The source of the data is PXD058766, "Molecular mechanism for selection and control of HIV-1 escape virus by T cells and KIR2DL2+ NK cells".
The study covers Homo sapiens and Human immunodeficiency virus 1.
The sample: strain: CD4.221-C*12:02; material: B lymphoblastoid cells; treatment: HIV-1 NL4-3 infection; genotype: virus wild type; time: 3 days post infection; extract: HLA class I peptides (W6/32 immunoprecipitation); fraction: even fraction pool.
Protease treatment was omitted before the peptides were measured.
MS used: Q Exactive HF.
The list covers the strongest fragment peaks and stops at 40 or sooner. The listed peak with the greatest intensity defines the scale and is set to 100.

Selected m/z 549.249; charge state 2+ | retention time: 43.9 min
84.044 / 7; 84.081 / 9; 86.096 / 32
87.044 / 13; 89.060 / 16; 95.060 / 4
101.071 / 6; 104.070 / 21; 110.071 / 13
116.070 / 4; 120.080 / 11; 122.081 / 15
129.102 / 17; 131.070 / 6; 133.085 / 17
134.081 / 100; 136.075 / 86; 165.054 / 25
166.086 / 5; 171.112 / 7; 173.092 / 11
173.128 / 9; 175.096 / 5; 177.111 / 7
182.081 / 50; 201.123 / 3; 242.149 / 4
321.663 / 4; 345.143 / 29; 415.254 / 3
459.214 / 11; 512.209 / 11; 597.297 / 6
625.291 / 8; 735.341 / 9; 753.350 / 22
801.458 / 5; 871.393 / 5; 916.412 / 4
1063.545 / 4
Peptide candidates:
#1 TSHGELQYY 99%
Modifications: none
Theoretical neutral mass: 1096.4825 Da
Cleavages seen: 4 of 8
Species: Homo sapiens
Precursor neutral mass: 1096.483 Da
Order not fixed by the main ion series: T1-E5
Annotation: 84.044 is E-H2O immonium, 86.096 is L/I immonium, 101.071 is Q immonium, 110.071 is H immonium, 136.075 is Y immonium, 182.081 is y_1+, 242.149 is int. LQ, 345.143 is y_2+, 512.209 is b_5+, 597.297 is a_6+, 625.291 is b_6+, 735.341 is b_7-H2O+, 753.350 is b_7+, 916.412 is b_8+